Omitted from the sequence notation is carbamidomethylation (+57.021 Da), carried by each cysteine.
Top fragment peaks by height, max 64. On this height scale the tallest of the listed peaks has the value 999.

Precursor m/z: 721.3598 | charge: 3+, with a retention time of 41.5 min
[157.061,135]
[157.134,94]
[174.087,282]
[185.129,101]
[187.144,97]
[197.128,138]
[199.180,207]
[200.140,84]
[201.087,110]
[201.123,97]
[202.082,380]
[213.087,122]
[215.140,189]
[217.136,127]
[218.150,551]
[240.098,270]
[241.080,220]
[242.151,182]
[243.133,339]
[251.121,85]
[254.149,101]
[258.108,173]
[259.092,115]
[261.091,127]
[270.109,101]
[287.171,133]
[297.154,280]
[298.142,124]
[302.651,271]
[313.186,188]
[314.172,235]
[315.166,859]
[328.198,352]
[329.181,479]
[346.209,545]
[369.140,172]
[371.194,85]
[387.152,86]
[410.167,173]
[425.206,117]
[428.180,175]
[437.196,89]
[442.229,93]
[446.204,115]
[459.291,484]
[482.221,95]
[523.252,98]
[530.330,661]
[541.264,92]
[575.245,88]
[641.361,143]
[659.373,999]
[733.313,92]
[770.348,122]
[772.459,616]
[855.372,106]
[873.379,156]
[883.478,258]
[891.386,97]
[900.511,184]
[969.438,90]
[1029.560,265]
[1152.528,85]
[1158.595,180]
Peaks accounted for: 218.150 -> y2 | 346.209 -> y3 | 459.291 -> y4 | 530.330 -> y5 | 659.373 -> y6 | 772.459 -> y7 | 900.511 -> y8 | 1029.560 -> y9 | 1158.595 -> y10 | 202.082 -> b2 | 315.166 -> b3 | 446.204 -> b4 | 575.245 -> b5 | 733.313 -> b7 | 891.386 -> b9 | 200.140 -> y2-18 | 201.123 -> y2-17 | 328.198 -> y3-18 | 329.181 -> y3-17 | 641.361 -> y6-18 | 883.478 -> y8-17 | 297.154 -> b3-18 | 298.142 -> b3-17 | 873.379 -> b9-18 | 174.087 -> a2 | 287.171 -> a3 | 157.134 -> int(AI-28) | 185.129 -> int(AI) | 187.144 -> int(TL-28) | 197.128 -> int(TL-18) | 201.087 -> int(EA) | 215.140 -> int(TL) | 240.098 -> int(EQ-18) | 241.080 -> int(EE-18) | 242.151 -> int(QL) | 243.133 -> int(LE) | 258.108 -> int(EQ) | 259.092 -> int(EE) | 261.091 -> int(ME) | 313.186 -> int(AIQ) | 314.172 -> int(LEA) | 369.140 -> int(EEQ-18) | 371.194 -> int(EQL) | 387.152 -> int(EEQ) | 442.229 -> int(QLEA)
Candidate: NSLMEGTGTLEEQLEAIQAK
Reliability: firm, 99%
Modified residues: none
Chemical formula: C90H152N24O35S
Calculated mass: 2161.0573 Da
Bond coverage: 15 of 19
Precursor neutral mass: 2161.058 Da
Residues whose order the peaks leave open: N1-S2, G6-T7, G8-T9, A19-K20

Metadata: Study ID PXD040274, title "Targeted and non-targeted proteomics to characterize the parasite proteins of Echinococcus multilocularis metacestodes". The sample comes from Echinococcus multilocularis. Sample conditions: material: metacestode vesicle tissue; method: nanoLC C18, Q Exactive, data-dependent label-free. The digest was prepared with trypsin. Fragment ions were generated by HCD.